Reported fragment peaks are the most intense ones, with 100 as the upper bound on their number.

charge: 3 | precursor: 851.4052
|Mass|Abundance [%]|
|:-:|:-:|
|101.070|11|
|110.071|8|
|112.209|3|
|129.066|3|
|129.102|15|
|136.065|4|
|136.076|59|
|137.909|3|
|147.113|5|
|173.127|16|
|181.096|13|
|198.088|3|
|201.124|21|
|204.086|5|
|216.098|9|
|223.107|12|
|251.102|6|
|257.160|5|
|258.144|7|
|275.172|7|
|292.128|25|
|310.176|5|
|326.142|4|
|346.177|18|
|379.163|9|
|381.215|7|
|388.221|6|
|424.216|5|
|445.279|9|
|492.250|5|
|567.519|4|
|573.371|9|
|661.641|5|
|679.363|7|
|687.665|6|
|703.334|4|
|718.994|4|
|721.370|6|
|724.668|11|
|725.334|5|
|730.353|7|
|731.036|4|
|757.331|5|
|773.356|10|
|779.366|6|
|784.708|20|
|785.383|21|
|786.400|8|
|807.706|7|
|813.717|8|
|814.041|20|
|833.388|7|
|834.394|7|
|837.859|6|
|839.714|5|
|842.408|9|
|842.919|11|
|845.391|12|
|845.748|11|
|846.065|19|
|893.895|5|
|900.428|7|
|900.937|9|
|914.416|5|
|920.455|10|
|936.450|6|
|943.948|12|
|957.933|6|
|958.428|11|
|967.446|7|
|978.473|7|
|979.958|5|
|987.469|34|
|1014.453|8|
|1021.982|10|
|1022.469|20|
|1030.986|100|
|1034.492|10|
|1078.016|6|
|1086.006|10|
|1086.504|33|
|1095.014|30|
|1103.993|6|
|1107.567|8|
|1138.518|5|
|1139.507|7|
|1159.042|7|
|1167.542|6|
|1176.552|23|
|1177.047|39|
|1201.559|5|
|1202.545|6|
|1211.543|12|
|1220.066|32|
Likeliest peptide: ISYQSSSTEERHLN(+0.98)C(+57.02)GEKGIQK [0.50]
Measured neutral mass: 2551.194 Da
Peak annotations: 1030.986 = y18^2+, 136.076 = Imm-Y, 1177.047 = y20^2+ iso1, 987.469 = y17^2+, 1086.504 = y19-NH3^2+, 1220.066 = y21^2+, 1095.014 = y19^2+, 292.128 = int YQ, 1176.552 = y20^2+, 201.124 = b2, 785.383 = y13^2+, 1022.469 = y18-NH3^2+, 346.177 = b3-H2O, 173.127 = a2, 129.102 = y1-H2O, 1211.543 = y21-NH3^2+, 845.391 = precursor-H2O^3+, 223.107 = int SY-CO, 943.948 = y16^2+, 101.070 = Imm-Q, 845.748 = precursor-NH3^3+, 1086.006 = y19-H2O^2+, 1021.982 = y18-H2O^2+, 1034.492 = y9, 379.163 = int SYQ, 445.279 = y4, 573.371 = y5, 216.098 = int QS, 900.937 = y15^2+ iso1, 110.071 = Imm-H, 1139.507 = b20^2+, 978.473 = y17-H2O^2+, 900.428 = y15^2+, 275.172 = y2, 258.144 = y2-NH3, 251.102 = int SY, 1167.542 = y20-H2O^2+, 257.160 = y2-H2O, 147.113 = y1, 492.250 = b4, 703.334 = b12^2+, 198.088 = int QS-H2O

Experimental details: This sample is of Homo sapiens origin. Sample details: material: sperm; extract: acid-extracted protamines, gel bands of protamine 1 and 2. The digest was prepared with trypsin. Data acquired on Orbitrap Fusion Lumos.